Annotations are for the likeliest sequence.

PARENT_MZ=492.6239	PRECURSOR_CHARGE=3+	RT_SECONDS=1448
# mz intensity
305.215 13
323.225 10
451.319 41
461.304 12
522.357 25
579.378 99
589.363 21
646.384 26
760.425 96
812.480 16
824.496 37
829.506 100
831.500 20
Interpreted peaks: 579.378: y3, 760.425: b6, 451.319: y1, 646.384: b5, 522.357: y2, 589.363: b4, 305.215: tag ion, 461.304: b2
Ranking:
#1 (tmtpro)-GVGAGNHGAK(tmtpro) | confident, 99%
Modified residues: a TMTpro tag on the N-terminus and a TMTpro tag on K10; Calculated mass: 1474.8502 Da; Error: -0.2 ppm; Cleavages seen: 7 of 9; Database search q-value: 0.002; From protein: B-cell CLL/lymphoma 9-like protein (BCL9L, Q86UU0); Position in protein: 74-83; Observed mass: 1474.850 Da; Residues the ladder does not order: G1-V2, G3-A4

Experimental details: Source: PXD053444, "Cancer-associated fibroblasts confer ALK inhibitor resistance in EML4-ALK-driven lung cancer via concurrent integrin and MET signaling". The sample was taken from Homo sapiens. Sample conditions: run type: fraction series; extract: whole proteome (no phospho-enrichment); tmt channels: vehicle (DMSO) or ALK inhibitor (AL1), monoculture or coculture with fibroblasts, 4 replicates each; fraction: 16. Protease for the digest: trypsin. MS used: Q Exactive.